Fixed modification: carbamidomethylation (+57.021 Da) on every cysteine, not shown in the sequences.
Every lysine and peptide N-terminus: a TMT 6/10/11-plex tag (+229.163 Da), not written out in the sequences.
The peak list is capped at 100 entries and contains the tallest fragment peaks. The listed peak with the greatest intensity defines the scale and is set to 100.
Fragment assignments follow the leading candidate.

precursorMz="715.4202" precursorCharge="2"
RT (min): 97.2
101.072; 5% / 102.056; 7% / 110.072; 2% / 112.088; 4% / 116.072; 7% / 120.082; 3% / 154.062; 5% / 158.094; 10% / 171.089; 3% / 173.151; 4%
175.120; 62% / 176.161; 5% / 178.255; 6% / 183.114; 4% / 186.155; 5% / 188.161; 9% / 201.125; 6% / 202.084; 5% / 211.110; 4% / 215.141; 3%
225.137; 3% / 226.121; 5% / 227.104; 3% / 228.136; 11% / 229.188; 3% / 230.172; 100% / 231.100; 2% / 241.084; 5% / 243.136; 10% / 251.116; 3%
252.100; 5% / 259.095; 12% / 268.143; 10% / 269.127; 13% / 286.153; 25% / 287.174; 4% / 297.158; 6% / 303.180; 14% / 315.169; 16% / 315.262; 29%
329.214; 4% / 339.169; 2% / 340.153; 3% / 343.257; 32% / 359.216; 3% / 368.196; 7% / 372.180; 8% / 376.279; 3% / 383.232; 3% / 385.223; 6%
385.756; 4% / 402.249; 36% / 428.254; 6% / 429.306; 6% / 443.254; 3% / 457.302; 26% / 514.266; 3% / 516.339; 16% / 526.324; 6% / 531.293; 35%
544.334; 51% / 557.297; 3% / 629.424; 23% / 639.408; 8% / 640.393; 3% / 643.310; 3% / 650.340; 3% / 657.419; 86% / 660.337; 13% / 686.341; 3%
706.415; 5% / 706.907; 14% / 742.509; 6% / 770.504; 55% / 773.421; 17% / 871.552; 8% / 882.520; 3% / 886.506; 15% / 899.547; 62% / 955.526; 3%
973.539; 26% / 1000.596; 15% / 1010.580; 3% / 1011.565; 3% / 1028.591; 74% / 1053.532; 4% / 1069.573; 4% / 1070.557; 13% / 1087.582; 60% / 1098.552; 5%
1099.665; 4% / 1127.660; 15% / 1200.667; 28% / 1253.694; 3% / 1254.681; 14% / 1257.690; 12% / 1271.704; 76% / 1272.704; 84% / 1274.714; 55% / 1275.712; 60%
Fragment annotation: {"175.120": "y1 +R", "303.180": "y2 +Q", "402.249": "y3 +V", "531.293": "y4 +E", "660.337": "y5 +E", "773.421": "y6 +I", "886.506": "y7 +L", "973.539": "y8 +S", "1087.582": "y9 +N", "343.257": "b1 +L", "457.302": "b2 +N", "544.334": "b3 +S", "657.419": "b4 +L", "770.504": "b5 +I", "899.547": "b6 +E", "1028.591": "b7 +E", "1127.660": "b8 +V", "158.094": "y1-17", "286.153": "y2-17", "385.223": "y3-17", "514.266": "y4-17", "643.310": "y5-17", "955.526": "y8-18", "1069.573": "y9-18", "1070.557": "y9-17", "526.324": "b3-18", "639.408": "b4-18", "640.393": "b4-17", "882.520": "b6-17", "1010.580": "b7-18", "1011.565": "b7-17", "315.262": "a1", "429.306": "a2", "516.339": "a3", "629.424": "a4", "742.509": "a5", "871.552": "a6", "1000.596": "a7", "1099.665": "a8", "706.415": "prec-18^2", "706.907": "prec-17^2", "183.114": "int SL-18", "201.125": "int SL", "202.084": "int NS", "215.141": "int IE-28", "228.136": "int VQ", "231.100": "int EE-28", "241.084": "int EE-18", "243.136": "int IE", "259.095": "int EE", "297.158": "int NSL-18", "315.169": "int NSL", "372.180": "int IEE", "428.254": "int NSLI", "443.254": "int SLIE", "101.072": "imm(Q)", "102.056": "imm(E)", "112.088": "imm(R-17)", "230.172": "tag ion"}
Peptide matches:
1. LNSLIEEVQR	confident
Calculated monoisotopic mass: 1428.8139 Da; Precursor mass error: +8.3 ppm; Share of listed intensity explained: 70%; From protein: Initiation-control protein YabA (Dhaf_0063, B8FY27); Residues: 15-24; Taxon: Desulfitobacterium hafniense; Neutral mass: 1428.826 Da; Order taken from the database: none

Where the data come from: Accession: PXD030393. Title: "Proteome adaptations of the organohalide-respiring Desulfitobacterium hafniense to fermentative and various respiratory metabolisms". Species of origin: Desulfitobacterium hafniense DCB-2. The protein sample was treated with trypsin for digestion. Instrument: Orbitrap Fusion Lumos; fragmentation: HCD.